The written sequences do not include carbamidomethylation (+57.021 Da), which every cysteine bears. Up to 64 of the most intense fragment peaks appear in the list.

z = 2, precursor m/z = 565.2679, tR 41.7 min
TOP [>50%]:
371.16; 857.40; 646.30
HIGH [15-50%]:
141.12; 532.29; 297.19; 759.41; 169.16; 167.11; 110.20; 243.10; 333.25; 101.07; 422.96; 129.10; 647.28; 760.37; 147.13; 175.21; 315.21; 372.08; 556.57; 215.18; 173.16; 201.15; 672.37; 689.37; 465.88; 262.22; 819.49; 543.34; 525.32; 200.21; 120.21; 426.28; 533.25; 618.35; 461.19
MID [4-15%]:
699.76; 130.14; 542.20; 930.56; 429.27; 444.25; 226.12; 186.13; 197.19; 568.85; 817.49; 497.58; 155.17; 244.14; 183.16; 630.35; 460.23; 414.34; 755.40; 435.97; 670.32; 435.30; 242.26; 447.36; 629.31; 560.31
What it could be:
- [Gln->pyro-Glu]-QMQLNAQADK - 0.99
Formula: C46H76N14O17S
Calculated mass: 1128.5234 Da
Explained intensity: 37%
Cleavages seen: 8 of 9
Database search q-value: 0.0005
Peak identities: y1-H2O at 129.10, y1 at 147.13, a2 at 215.18, b2-NH3 at 226.12, b2 at 243.10, y2 at 262.22, y3 at 333.25, b3 at 371.16, b3 isotope at 372.08, y4-NH3 or y8(2+) at 444.25, y4 at 461.19, y5 at 532.29, y5 isotope at 533.25, precursor-H2O(2+) at 556.57, y6-NH3 at 629.31, y6 at 646.30, y6 isotope at 647.28, y7 at 759.41

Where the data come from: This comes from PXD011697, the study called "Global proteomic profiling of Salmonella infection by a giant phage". Sample details: organism: Salmonella enterica serovar Typhimurium; material: cells; medium: M9CA medium with glucose. Digestion: trypsin. Mass spectrometer: Orbitrap Fusion Lumos. Fragments were measured at unit resolution, so match them within 0.5 m/z.